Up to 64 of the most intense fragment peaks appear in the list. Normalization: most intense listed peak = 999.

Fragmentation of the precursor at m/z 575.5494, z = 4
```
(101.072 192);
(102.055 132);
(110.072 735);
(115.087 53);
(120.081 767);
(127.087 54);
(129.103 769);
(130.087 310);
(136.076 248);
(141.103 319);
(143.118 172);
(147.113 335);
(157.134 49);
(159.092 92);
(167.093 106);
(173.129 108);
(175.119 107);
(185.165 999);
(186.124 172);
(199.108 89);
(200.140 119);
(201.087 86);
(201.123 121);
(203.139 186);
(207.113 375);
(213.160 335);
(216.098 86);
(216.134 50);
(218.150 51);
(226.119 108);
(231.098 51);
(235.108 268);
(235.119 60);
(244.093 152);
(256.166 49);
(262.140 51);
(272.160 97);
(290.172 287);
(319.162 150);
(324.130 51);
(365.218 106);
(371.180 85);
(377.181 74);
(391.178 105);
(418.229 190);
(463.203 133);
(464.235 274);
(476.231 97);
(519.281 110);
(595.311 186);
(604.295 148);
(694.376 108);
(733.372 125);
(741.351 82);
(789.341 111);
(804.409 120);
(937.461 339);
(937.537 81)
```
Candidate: KAEEEH[Carbamidomethyl]LGVLGPQLHADVGDK, 15%; alternatively [Carbamidomethyl]-KAEEEHLGVLGPQLHADVGDK, 10%
Assigned peaks for the leading candidate: 101.072 = imm Q | 102.055 = imm E | 110.072 = imm H | 129.103 = y1-H2O | 130.087 = y1-NH3 | 147.113 = y1 | 200.140 = b2 | 262.140 = y2 | 319.162 = y3 | 324.130 = internal HAD | 371.180 = y7++ | 391.178 = b6++ | 418.229 = y4 | 476.231 = b8++ | 604.295 = y6 | 694.376 = y14-H2O++ | 741.351 = y7

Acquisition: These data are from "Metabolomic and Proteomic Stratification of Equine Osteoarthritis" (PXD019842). Source organism: Equus caballus. The sample: material: synovial fluid; extract: ProteoMiner depleted. Proteins were digested with trypsin. Measured on Q Exactive.